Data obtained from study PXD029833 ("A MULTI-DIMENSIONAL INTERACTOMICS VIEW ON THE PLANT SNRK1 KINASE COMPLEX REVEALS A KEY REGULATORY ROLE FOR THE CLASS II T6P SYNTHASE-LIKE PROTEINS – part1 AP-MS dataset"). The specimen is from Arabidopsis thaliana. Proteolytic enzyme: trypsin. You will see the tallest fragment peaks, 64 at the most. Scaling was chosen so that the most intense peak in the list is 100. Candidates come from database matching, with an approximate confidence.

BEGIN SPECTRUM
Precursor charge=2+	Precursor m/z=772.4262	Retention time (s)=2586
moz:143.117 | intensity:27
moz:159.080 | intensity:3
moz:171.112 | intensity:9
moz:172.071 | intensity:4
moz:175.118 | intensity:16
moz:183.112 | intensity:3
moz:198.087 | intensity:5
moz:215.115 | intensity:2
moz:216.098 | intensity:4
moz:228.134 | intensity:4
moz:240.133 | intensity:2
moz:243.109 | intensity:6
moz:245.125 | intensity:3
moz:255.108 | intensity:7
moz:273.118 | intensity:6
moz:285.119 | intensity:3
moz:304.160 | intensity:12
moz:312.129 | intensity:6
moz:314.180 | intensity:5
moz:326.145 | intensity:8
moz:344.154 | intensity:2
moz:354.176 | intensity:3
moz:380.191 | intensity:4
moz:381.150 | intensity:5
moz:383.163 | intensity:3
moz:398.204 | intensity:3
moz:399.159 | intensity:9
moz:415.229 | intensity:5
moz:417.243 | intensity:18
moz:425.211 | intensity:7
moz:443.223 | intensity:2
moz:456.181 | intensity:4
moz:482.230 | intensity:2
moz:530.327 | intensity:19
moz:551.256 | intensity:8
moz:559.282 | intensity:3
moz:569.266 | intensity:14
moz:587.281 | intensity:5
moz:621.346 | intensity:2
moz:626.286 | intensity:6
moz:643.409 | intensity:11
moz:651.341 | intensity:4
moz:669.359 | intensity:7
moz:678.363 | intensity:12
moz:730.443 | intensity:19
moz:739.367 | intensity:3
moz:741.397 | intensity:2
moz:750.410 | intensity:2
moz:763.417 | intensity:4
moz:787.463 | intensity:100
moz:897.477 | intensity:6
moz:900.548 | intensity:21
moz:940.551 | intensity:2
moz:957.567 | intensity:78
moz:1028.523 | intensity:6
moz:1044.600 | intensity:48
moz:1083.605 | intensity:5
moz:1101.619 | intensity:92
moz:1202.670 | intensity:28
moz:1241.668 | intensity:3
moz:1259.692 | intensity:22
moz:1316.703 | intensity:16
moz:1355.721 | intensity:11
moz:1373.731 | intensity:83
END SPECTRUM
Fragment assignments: 143.117 is a2 | 171.112 is b2 | 172.071 is int. GGG | 175.118 is y1 | 198.087 is int. GGT-H2O | 216.098 is int. GGT | 228.134 is b3 | 273.118 is int. GGGT | 304.160 is y2 | 415.229 is a6 | 417.243 is y3 | 425.211 is b6-H2O | 443.223 is b6 | 482.230 is b7-H2O | 530.327 is y4 | 559.282 is a8 | 569.266 is b8-H2O | 587.281 is b8 | 621.346 is y13-H2O²⁺ | 626.286 is b9-H2O | 643.409 is y5 | 678.363 is y15-H2O²⁺ | 730.443 is y6 | 739.367 is b10-H2O | 763.417 is p-H2O²⁺ | 787.463 is y7 | 900.548 is y8 | 957.567 is y9 | 1044.600 is y10 | 1083.605 is y11-H2O | 1101.619 is y11 | 1202.670 is y12 | 1241.668 is y13-H2O | 1259.692 is y13 | 1316.703 is y14 | 1355.721 is y15-H2O | 1373.731 is y15
Sequences that fit: {"AVGGGTGSGLGSLLLER": "99%"}
Chemical formula: C65H114N20O23
Calculated monoisotopic mass: 1542.8366 Da
Error: +0.8 ppm
Backbone bonds with an ion: 15 of 16
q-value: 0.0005
Observed mass: 1542.838 Da
Residues whose order the peaks leave open: A1-V2